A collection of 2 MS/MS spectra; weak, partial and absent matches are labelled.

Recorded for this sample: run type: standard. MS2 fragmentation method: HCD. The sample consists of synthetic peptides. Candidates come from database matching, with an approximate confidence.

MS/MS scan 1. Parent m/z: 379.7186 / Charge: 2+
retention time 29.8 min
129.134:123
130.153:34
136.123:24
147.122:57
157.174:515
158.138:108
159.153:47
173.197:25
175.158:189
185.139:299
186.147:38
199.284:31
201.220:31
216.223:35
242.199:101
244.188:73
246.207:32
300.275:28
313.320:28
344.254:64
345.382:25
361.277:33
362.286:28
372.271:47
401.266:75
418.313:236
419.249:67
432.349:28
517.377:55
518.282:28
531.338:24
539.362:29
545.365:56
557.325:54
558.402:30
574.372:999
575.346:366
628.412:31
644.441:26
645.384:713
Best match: LAGVGWR
ID confidence: possible, 60%
Measured neutral mass: 757.423 Da
Matched peaks: -

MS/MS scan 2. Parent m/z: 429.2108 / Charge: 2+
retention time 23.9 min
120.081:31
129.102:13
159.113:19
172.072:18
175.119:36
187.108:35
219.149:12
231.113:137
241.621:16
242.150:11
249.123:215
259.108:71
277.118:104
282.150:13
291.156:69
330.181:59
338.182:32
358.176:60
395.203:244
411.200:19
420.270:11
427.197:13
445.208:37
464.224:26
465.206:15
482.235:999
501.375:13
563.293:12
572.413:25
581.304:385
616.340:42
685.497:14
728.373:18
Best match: EFVSGYR
ID confidence: confident, 99%
Calculated mass: 856.4079 Da | Cleavages seen: 6 of 6 | Measured neutral mass: 856.407 Da
Matched peaks: {"120.081": "imm. F", "159.113": "internal VS-CO", "175.119": "y1", "187.108": "internal VS", "241.621": "y4^2+", "249.123": "a2", "259.108": "b2-H2O", "277.118": "b2", "282.150": "y5-H2O^2+", "291.156": "y5^2+", "338.182": "y2", "358.176": "b3-H2O", "395.203": "y3", "445.208": "b4-H2O", "464.224": "y4-H2O", "465.206": "y4-NH3", "482.235": "y4", "563.293": "y5-H2O", "581.304": "y5", "728.373": "y6"}